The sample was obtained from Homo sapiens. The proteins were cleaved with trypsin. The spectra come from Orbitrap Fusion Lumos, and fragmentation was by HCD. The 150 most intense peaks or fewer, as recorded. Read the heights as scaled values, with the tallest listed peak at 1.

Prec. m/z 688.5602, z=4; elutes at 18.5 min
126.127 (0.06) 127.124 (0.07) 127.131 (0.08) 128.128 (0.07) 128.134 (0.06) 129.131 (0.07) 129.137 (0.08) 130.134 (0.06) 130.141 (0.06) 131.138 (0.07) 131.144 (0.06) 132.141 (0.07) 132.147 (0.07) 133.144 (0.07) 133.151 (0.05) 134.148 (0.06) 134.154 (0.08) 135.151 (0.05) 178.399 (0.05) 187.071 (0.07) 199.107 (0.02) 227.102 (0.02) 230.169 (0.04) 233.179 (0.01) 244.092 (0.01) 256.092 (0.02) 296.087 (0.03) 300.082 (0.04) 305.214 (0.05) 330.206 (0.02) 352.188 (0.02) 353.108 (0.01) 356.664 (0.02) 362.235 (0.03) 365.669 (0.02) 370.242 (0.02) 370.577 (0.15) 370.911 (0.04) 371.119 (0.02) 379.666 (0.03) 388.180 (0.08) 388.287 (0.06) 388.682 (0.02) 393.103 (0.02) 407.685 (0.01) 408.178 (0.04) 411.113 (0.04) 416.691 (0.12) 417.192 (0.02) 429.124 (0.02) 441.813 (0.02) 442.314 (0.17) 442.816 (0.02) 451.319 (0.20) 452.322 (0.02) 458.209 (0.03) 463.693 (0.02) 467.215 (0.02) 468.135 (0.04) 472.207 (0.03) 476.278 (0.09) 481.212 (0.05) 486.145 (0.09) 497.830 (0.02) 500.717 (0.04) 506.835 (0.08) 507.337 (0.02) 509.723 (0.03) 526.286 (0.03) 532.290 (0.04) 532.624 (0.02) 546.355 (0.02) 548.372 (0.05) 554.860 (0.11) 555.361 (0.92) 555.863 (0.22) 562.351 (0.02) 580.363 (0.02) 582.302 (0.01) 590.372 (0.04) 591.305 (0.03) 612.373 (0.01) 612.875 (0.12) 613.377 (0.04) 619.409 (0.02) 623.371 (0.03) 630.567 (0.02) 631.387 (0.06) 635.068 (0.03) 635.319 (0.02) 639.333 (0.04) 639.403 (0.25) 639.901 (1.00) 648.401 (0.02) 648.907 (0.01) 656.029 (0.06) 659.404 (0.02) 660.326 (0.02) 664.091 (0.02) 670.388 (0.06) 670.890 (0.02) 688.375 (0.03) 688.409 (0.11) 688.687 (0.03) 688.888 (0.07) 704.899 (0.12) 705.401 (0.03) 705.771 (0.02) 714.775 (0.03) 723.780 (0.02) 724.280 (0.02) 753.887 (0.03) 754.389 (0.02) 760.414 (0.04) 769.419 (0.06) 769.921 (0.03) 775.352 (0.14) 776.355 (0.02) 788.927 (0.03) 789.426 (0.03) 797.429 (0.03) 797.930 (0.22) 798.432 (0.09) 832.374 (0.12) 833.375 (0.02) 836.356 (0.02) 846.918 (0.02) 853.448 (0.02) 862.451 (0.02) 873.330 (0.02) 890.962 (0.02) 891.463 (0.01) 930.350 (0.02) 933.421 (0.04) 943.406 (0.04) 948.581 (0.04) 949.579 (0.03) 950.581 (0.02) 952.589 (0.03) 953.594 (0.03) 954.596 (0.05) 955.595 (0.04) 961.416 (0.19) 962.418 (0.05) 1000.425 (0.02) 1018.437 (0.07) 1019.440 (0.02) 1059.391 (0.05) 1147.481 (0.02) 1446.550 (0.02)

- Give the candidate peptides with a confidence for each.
  (+304.21)-GNDS(+79.97)DGEGES(+79.97)DDPEK(+304.21)K(+304.21) 99%

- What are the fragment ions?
  * 126.13 = tag reporter
* 127.12 = tag reporter
* 127.13 = tag reporter
* 128.13 = tag reporter
* 128.13 = tag reporter
* 129.13 = tag reporter
* 129.14 = tag reporter
* 130.13 = tag reporter
* 130.14 = tag reporter
* 131.14 = tag reporter
* 131.14 = tag reporter
* 132.14 = tag reporter
* 132.15 = tag reporter
* 133.14 = tag reporter
* 133.15 = tag reporter
* 134.15 = tag reporter
* 134.15 = tag reporter
* 135.15 = tag reporter
* 187.07 = internal GE
* 199.11 = internal PE-CO
* 227.10 = internal PE
* 244.09 = internal GEG
* 305.21 = intact tag
* 362.24 = b1
* 370.58 = y4+++
* 370.91 = y4+++ isotope
* 442.31 = y2++
* 442.82 = y2++ isotope
* 451.32 = y1
* 452.32 = y1 isotope
* 476.28 = b2
* 497.83 = y3-H2O++
* 506.84 = y3++
* 507.34 = y3++ isotope
* 546.36 = y4-H2O++
* 555.36 = y4++
* 555.86 = y4++ isotope
* 562.35 = internal EK(+304.21)
* 591.31 = b3
* 612.88 = y5++
* 613.38 = y5++ isotope
* 659.40 = internal PEK(+304.21)
* 660.33 = b4-H3PO4
* 670.39 = y6++
* 670.89 = y6++ isotope
* 704.90 = y7-H3PO4++
* 705.40 = y7-H3PO4++ isotope
* 753.89 = y7++
* 754.39 = y7++ isotope
* 769.42 = y8-H3PO4++
* 769.92 = y8-H3PO4++ isotope
* 775.35 = b5-H3PO4
* 776.36 = b5-H3PO4 isotope
* 797.93 = y9-H3PO4++
* 798.43 = y9-H3PO4++ isotope
* 832.37 = b6-H3PO4
* 833.38 = b6-H3PO4 isotope
* 846.92 = y9++
* 862.45 = y10-H3PO4++
* 873.33 = b5
* 890.96 = y11-H3PO4++
* 891.46 = y11-H3PO4++ isotope
* 930.35 = b6
* 961.42 = b7-H3PO4
* 962.42 = b7-H3PO4 isotope
* 1018.44 = b8-H3PO4
* 1019.44 = b8-H3PO4 isotope
* 1059.39 = b7
* 1147.48 = b9-H3PO4